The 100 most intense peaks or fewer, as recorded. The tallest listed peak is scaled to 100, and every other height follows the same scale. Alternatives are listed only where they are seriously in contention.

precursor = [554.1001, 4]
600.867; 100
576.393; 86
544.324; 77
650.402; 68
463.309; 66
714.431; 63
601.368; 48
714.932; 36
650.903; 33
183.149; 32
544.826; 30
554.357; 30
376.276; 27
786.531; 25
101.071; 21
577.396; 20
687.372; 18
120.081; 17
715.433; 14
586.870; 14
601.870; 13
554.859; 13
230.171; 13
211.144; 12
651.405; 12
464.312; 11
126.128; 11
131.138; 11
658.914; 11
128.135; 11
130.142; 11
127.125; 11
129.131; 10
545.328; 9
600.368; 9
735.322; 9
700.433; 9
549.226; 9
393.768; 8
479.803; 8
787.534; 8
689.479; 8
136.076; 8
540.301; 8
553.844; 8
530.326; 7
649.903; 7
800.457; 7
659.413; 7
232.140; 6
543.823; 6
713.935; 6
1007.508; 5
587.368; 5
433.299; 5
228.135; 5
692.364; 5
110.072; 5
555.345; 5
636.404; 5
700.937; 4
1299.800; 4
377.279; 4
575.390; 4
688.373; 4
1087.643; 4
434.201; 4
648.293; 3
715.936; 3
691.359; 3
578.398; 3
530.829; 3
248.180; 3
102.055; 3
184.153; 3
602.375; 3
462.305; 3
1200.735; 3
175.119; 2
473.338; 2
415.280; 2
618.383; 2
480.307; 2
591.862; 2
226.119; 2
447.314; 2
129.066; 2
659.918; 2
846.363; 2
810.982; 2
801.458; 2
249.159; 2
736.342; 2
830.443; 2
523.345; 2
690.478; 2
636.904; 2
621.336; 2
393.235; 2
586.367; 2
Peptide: [TMT6plex]-K[TMT6plex]ELEEIVQPIISK[TMT6plex] - very high
Modifications: a TMT 6/10/11-plex tag on the N-terminus, a TMT 6/10/11-plex tag on K1 and a TMT 6/10/11-plex tag on K13; Precursor error: +2.8 ppm; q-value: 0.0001; Protein: Endoplasmic reticulum chaperone BiP (Hspa5, P06761); Organism: Rattus norvegicus
What each peak is: {"376.276": "y1", "463.309": "y2", "576.393": "y3", "689.479": "y4", "786.531": "y5", "393.768": "y5++", "415.280": "b3++", "479.803": "b4++", "1087.643": "b5", "544.324": "b5++", "1200.735": "b6", "600.867": "b6++", "1299.800": "b7", "650.402": "b7++", "714.431": "b8++", "591.862": "b6-H2O++", "810.982": "b10-NH3++", "183.149": "PI-CO internal", "211.144": "PI internal", "226.119": "QP internal", "228.135": "VQ internal", "101.071": "Imm-Q", "102.055": "Imm-E", "230.171": "whole tag", "126.128": "tag reporter", "127.125": "tag reporter", "128.135": "tag reporter", "129.131": "tag reporter", "130.142": "tag reporter", "131.138": "tag reporter", "184.153": "PI-CO internal M+1", "377.279": "y1 M+1", "464.312": "y2 M+1", "480.307": "b4++ M+1", "544.826": "b5++ M+1", "545.328": "b5++ M+2", "577.396": "y3 M+1", "578.398": "y3 M+2", "601.368": "b6++ M+1", "601.870": "b6++ M+2", "602.375": "b6++ M+3", "650.903": "b7++ M+1", "651.405": "b7++ M+2", "690.478": "y4 M+1", "714.932": "b8++ M+1", "715.433": "b8++ M+2", "715.936": "b8++ M+3", "787.534": "y5 M+1"}

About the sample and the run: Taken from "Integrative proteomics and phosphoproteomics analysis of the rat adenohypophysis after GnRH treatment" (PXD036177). Origin (species): Rattus norvegicus. Sample conditions: material: adenohypophysis; multiplexed conditions: negative control and GnRH (gonadorelin) treated. Protein digestion was performed with trypsin. The fragmentation method was HCD, and the measurements were made on Q Exactive HF.